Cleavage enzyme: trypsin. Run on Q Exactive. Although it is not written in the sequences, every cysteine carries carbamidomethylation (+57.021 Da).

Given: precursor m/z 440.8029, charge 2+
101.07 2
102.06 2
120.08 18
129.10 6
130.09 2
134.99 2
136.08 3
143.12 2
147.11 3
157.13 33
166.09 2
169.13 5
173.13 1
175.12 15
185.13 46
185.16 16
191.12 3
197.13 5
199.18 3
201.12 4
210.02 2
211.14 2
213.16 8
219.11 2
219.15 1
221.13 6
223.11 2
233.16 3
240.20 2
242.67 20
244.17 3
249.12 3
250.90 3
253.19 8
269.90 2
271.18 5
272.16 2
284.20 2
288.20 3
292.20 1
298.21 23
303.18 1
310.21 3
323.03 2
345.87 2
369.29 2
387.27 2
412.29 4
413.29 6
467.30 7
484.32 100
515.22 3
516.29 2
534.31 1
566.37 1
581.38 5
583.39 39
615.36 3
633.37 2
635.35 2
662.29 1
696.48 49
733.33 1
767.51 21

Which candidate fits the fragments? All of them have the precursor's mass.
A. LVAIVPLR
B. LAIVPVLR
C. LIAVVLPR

The answer is B, LAIVPVLR.

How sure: 99%
Peaks accounted for: a2 at 157.13, int VP-CO at 169.13, y1 at 175.12, b2 at 185.13, int IV-CO at 185.16, int VP at 197.13, int IV at 213.16, y4²⁺ at 242.67, y2-NH3 at 271.18, int AIV at 284.20, y2 at 288.20, y5²⁺ at 292.20, b3 at 298.21, int IVP at 310.21, y3 at 387.27, y4-NH3 at 467.30, y4 at 484.32, y5-NH3 at 566.37, y5 at 583.39, y6 at 696.48, y7 at 767.51